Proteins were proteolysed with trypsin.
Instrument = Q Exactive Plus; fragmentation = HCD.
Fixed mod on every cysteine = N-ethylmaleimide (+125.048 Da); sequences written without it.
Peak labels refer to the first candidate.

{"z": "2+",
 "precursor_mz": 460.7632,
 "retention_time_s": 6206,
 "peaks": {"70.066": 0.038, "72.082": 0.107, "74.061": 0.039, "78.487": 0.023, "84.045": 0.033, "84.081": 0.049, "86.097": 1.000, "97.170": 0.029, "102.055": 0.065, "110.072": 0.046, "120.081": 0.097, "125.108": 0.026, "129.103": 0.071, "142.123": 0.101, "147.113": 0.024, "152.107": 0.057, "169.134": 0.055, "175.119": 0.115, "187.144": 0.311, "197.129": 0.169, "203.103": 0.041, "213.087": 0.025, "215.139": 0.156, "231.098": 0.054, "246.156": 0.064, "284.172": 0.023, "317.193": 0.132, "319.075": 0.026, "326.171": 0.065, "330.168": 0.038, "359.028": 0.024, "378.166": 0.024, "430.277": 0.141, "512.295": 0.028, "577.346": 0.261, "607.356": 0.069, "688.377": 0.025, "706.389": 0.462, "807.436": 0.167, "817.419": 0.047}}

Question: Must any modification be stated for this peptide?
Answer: No modification to report.

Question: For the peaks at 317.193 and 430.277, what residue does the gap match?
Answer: The gap equals 113.084 and corresponds to leucine or isoleucine (L/I), which has a residue mass of 113.084.

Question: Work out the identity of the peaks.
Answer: y1 = 175.119, y2 = 246.156, y3 = 317.193, y4 = 430.277, y5 = 577.346, y6 = 706.389, y7 = 807.436, b2 = 215.139, y6-H2O = 688.377, b2-H2O = 197.129, b3-H2O = 326.171, a2 = 187.144, internal-TE-CO = 203.103, internal-TE-H2O = 213.087, internal-TE = 231.098, internal-TEF = 378.166, T immonium = 74.061, E-H2O immonium = 84.045, L/I immonium = 86.097, E immonium = 102.055, F immonium = 120.081

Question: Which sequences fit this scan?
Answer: LTEFLAAR - 99%